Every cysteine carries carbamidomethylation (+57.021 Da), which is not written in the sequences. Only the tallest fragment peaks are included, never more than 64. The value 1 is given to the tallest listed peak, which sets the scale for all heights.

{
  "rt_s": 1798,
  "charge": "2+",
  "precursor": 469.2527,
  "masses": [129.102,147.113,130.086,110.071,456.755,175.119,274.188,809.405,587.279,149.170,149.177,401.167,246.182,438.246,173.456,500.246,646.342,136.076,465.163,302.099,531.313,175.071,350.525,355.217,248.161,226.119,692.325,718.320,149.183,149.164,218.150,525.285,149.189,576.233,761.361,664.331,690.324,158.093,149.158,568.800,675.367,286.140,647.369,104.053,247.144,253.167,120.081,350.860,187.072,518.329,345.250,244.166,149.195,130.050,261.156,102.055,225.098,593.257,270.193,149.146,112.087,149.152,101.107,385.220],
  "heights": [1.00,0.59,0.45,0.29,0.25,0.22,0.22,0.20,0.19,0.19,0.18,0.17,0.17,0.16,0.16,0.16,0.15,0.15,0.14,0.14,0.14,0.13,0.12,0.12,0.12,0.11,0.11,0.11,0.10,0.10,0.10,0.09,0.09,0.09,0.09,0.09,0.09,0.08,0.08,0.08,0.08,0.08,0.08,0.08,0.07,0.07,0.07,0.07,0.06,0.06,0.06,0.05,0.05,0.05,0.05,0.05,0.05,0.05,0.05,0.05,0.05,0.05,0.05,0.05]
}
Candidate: KYDGEVVK
Chance of being right: 99%
Mods: none
Cleavages seen: 6 of 7
Protein: Large ribosomal subunit protein bL27 (rpmA, Q8REI3)
Residues: 34-41
Order taken from the database: G4-E5
Assignments: y1 (147.11), y2 (246.18), y3 (345.25), y5 (531.31), y6 (646.34), y7 (809.41), b5 (593.26), b6 (692.33), y1-18 (129.10), y1-17 (130.09), b5-17 (576.23), a1 (101.11), a6 (664.33), internal-GEV (286.14), internal-DGE (302.10), internal-DGEV (401.17), internal-YDGE (465.16), imm(E) (102.06), imm(Y) (136.08)

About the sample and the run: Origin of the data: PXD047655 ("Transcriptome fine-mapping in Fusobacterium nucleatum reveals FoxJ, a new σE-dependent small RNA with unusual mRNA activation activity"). Source species: Fusobacterium nucleatum subsp. nucleatum ATCC 23726. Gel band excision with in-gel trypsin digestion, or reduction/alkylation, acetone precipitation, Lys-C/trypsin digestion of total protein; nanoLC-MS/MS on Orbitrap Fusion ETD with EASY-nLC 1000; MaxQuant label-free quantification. Experimental condition: strain: ATCC 23726; material: cells; genome: NZ_CP028109.1. Enzyme used for proteolysis: trypsin. Instrument and fragmentation method: Orbitrap Fusion, HCD.